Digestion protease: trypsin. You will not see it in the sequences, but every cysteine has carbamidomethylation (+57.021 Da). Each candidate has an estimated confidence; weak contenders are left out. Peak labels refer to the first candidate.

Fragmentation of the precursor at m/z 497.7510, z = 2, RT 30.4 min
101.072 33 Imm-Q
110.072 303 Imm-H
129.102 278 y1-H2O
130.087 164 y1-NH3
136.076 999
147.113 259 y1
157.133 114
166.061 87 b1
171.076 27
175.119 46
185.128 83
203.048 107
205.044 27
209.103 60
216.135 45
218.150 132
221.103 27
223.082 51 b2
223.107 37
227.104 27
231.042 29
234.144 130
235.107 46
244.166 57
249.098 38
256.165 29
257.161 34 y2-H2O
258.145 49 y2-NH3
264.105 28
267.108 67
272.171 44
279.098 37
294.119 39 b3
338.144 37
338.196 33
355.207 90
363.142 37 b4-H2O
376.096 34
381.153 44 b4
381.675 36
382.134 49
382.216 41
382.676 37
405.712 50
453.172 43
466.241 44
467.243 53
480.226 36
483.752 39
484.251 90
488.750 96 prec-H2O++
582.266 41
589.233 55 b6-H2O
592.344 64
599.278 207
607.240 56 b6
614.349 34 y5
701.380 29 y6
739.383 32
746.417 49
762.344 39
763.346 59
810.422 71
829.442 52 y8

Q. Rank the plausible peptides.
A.
1) [Formyl]-HGASPELQK	90%

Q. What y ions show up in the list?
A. y1, y5, y6 and y8.

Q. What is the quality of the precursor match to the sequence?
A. The calculated m/z equals 497.7513; accordingly, the error equals -0.5 ppm.

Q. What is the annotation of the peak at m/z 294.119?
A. That peak, m/z 294.119, is b3: the first 3 residues (HGA), charge 1+.